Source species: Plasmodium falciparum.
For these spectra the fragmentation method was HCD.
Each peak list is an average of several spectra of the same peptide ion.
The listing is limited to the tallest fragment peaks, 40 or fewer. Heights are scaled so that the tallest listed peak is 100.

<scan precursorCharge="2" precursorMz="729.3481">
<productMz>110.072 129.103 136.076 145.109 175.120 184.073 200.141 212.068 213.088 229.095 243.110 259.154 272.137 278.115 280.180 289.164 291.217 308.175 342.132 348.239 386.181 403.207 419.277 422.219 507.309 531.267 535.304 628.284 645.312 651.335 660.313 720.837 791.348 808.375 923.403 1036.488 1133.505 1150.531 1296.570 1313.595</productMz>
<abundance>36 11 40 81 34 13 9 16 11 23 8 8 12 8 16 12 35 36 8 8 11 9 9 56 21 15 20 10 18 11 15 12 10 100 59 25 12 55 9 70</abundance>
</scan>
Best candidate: (+144.10)-YNIDYNQNNR, 99%
Monoisotopic mass: 1456.6817 Da
Share of listed intensity explained: 72%
Stretches of unproven order: none
Annotated peaks:
175.120 y1
289.164 y2
403.207 y3
531.267 y4
645.312 y5
808.375 y6
923.403 y7
1036.488 y8
1150.531 y9
308.175 b1
422.219 b2
535.304 b3
272.137 y2-NH3
386.181 y3-NH3
628.284 y5-NH3
791.348 y6-NH3
1133.505 y9-NH3
280.180 a1
507.309 a3
720.837 p-NH3++
229.095 NN internal
243.110 NQ internal
278.115 YN internal
136.076 Imm-Y
145.109 intact tag